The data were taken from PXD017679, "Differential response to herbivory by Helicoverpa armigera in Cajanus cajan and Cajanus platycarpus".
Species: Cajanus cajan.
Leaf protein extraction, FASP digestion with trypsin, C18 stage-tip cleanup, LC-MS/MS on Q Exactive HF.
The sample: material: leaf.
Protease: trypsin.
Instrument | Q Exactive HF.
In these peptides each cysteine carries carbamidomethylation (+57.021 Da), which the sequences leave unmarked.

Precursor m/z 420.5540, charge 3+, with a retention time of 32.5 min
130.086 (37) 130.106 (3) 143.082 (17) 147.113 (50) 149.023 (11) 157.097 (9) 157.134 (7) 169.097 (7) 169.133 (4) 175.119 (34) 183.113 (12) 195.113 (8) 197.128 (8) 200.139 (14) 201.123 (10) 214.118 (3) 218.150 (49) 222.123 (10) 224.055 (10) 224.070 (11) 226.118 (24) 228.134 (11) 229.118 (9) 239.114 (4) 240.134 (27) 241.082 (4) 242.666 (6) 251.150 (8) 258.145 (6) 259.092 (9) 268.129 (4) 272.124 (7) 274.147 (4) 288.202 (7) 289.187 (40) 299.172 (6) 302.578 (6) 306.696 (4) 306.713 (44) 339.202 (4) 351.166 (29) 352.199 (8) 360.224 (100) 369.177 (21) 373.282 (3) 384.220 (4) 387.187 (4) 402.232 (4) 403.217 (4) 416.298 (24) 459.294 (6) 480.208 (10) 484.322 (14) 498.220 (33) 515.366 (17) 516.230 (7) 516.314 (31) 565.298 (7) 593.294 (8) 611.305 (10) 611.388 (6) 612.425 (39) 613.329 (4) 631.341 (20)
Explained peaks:
* 147.11 = y1 +K
* 218.15 = y2 +A
* 289.19 = y3 +A
* 360.22 = y4 +A
* 459.29 = y5 +V
* 516.31 = y6 +G
* 631.34 = y7 +D
* 258.15 = b2 +EK
* 387.19 = b3 +E
* 516.23 = b4 +E
* 130.09 = y1-NH3
* 200.14 = y2-H2O
* 201.12 = y2-NH3
* 613.33 = y7-H2O
* 240.13 = b2-H2O
* 369.18 = b3-H2O
* 498.22 = b4-H2O
* 611.31 = b5-H2O
* 143.08 = AA internal
* 157.10 = GV internal
* 214.12 = AAA internal
* 228.13 = GVA internal
* 229.12 = LD internal
* 241.08 = EE-H2O internal
* 259.09 = EE internal
* 272.12 = DGV internal
* 299.17 = GVAA internal
First choice: EKEELDGVAAAK [secure]
PTMs: none | Elemental formula: C53H90N14O21 | Calculated mass: 1258.6405 Da | Protein match: Carbonic anhydrase (KK1_025603, A0A151SCH4) | Organism: Cajanus cajan | Stretches of unproven order: E1-K2